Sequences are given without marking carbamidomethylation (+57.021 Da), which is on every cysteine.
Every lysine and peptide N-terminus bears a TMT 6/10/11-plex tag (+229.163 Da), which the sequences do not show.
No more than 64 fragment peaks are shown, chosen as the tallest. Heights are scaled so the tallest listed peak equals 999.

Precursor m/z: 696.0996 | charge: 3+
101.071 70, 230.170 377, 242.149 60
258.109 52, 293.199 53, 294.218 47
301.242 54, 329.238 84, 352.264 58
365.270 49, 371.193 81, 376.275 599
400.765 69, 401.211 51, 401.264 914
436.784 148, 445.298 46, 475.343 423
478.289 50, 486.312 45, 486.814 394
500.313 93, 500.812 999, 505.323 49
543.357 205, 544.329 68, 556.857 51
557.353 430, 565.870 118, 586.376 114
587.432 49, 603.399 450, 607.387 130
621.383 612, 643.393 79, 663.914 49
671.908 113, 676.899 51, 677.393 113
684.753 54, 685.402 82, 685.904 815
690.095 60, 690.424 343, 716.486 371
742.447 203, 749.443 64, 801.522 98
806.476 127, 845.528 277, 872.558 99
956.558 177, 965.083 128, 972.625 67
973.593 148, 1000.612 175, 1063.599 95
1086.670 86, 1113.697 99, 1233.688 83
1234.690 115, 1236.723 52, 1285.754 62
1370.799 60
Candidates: {"KVDAQLQELQVK": "99%"}
Molecular formula: C85[13C]12H167N20[15N]3O26 | Mass error: +0.2 ppm | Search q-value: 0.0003 | Order not shown by the fragments: V2-D3
Fragment matches: immonium Q (101.071), tag ion (230.170), QL internal (242.149), QE internal (258.109), b1^2+ (294.218), LQE internal (371.193), y1 (376.275), b3^2+ (401.264), b4^2+ (436.784), y2 (475.343), y6-H2O^2+ (478.289), b5^2+ (500.812), b6^2+ (557.353), y3-NH3 (586.376), b1 (587.432), y3 (603.399), b7^2+ (621.383), b8-H2O^2+ (676.899), b8-NH3^2+ (677.393), b8^2+ (685.904), p-H2O^3+ (690.095), p-NH3^3+ (690.424), y4 (716.486), b9^2+ (742.447), b3 (801.522), b10^2+ (806.476), y5 (845.528), b4 (872.558), y6-NH3 (956.558), a5 (972.625), y6 (973.593), b5 (1000.612), y7 (1086.670), b6 (1113.697), y9 (1285.754), b8 (1370.799)

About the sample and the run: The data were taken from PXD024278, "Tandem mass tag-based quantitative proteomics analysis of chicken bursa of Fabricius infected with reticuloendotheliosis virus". Sample organism: Gallus gallus. The sample was digested using trypsin. Measured on Q Exactive Plus (HCD).